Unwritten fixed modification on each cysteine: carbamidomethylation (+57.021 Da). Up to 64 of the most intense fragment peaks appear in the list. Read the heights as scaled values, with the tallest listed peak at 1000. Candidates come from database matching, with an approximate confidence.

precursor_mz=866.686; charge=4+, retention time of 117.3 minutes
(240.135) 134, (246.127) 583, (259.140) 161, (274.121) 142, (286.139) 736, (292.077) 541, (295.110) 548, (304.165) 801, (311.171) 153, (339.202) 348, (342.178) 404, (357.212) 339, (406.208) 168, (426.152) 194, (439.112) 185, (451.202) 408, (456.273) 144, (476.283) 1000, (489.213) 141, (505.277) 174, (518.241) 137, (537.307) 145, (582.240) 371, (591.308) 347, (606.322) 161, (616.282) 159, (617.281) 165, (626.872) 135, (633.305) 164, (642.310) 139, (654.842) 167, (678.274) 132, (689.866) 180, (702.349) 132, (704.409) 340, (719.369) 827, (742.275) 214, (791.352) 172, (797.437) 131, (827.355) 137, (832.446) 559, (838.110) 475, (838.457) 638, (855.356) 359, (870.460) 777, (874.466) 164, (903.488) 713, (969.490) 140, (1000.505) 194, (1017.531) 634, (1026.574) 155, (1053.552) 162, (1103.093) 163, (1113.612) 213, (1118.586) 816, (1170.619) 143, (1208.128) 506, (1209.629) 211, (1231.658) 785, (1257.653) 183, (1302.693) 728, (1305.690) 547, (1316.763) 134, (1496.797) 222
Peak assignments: 476.283 y4; 591.308 y5; 719.369 y6; 832.446 y7; 903.488 y8; 1017.531 y9; 1118.586 y10; 1231.658 y11; 1302.693 y12; 1496.797 y14; 1208.128 y23^2; 838.110 y24^3; 870.460 y25^3; 304.165 b3; 451.202 b4; 582.240 b5; 742.275 b6; 855.356 b7; 259.140 y2-NH3; 702.349 y6-NH3; 1000.505 y9-NH3; 518.241 b5-CH4SO; 678.274 b6-CH4SO; 791.352 b7-CH4SO; 827.355 a7; 246.127 internal-CI-CO; 274.121 internal-CI; 292.077 internal-MC; 295.110 internal-FM(ox); 311.171 internal-PNV; 406.208 internal-PPPN; 426.152 internal-FM(ox)M; 439.112 internal-M(ox)MC; 505.277 internal-PPPNV; 606.322 internal-PPPNVT
Candidate sequences:
* GVFM(ox)MCIPPPNVTGSLHLGHALTNAIQDSLTR, 0.75
* GVFMM(ox)CIPPPNVTGSLHLGHALTNAIQDSLTR, 0.20
Protein: Valine--tRNA ligase (VARS1, P26640); Protein positions: 335-366; Taxon: Homo sapiens

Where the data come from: The sample was sourced from Homo sapiens. Sample details: material: cultured cells; fraction: HILIC fraction 10. The enzyme used for digestion was trypsin. Fragmentation by HCD.